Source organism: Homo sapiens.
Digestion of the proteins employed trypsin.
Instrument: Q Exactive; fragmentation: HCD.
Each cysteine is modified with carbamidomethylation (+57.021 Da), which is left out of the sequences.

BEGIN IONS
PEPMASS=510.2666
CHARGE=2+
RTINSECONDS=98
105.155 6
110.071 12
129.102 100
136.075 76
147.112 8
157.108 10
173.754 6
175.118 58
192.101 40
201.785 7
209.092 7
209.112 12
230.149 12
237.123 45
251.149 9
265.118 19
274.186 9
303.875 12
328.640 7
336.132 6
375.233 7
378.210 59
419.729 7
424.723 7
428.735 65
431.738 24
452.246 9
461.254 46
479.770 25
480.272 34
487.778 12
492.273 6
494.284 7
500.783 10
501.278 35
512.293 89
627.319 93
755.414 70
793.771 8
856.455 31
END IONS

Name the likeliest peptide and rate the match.
YTKDHTVR (confidence 99%)

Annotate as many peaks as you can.
mz,ion
110.071,H immonium
136.075,Y immonium
157.108,y1-H2O
175.118,y1
230.149,TK internal
237.123,a2
265.118,b2
274.186,y2
375.233,y3
378.210,y6^2+
419.729,y7-H2O^2+
428.735,y7^2+
494.284,y4-H2O
512.293,y4
627.319,y5
755.414,y6
856.455,y7